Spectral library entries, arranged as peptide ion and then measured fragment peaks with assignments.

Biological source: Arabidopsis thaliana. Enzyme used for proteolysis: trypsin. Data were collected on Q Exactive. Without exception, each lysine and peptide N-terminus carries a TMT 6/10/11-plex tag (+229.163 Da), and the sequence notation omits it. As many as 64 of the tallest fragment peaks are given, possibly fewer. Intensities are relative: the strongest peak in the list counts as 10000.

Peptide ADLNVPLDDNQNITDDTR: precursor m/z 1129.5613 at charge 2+
(158.092, 463) "y1-NH3+"
(173.092, 184)
(175.119, 1921) "y1+"
(175.156, 205)
(183.149, 277) "internal-PL-CO"
(186.153, 190)
(188.159, 261)
(211.144, 173) "internal-PL"
(217.118, 194)
(229.167, 226)
(230.170, 4480) "cleaved tag"
(232.140, 242)
(243.108, 336) "internal-NQ"
(248.181, 220)
(258.602, 173)
(259.140, 754) "y2-NH3+"
(273.212, 1342) "a1+"
(276.167, 10000) "y2+"
(301.207, 914) "b1+"
(326.171, 334) "internal-PLD"
(344.249, 810)
(376.275, 278)
(391.193, 2065) "y3+"
(415.231, 183)
(416.234, 7231) "b2+"
(441.197, 262) "internal-PLDD"
(501.233, 195)
(501.324, 344) "a3+"
(506.219, 244) "y4+"
(529.318, 2155) "b3+"
(555.240, 193) "internal-PLDDN"
(576.278, 222)
(580.074, 225)
(591.974, 203)
(598.340, 387)
(599.377, 232)
(607.268, 704) "y5+"
(615.367, 2274) "a4+"
(616.645, 222)
(626.650, 214)
(643.361, 9648) "b4+"
(656.177, 189)
(683.300, 245) "internal-PLDDNQ"
(686.024, 227)
(714.435, 2108) "a5+"
(720.352, 291) "y6+"
(742.429, 2922) "b5+"
(797.341, 401)
(999.244, 238)
(1067.589, 305) "b8+"
(1076.496, 1707) "y9+"
(1086.048, 255)
(1174.491, 396) "y10-NH3+"
(1191.527, 1371) "y10+"
(1341.765, 275)
(1365.851, 307)
(1492.563, 237)
(1498.684, 292) "y13-H2O+"
(1516.681, 2708) "y13+"
(1529.023, 380)
(1615.740, 394)
(2038.166, 309)
(2101.984, 334)
(2283.537, 295)
Match probability: 99%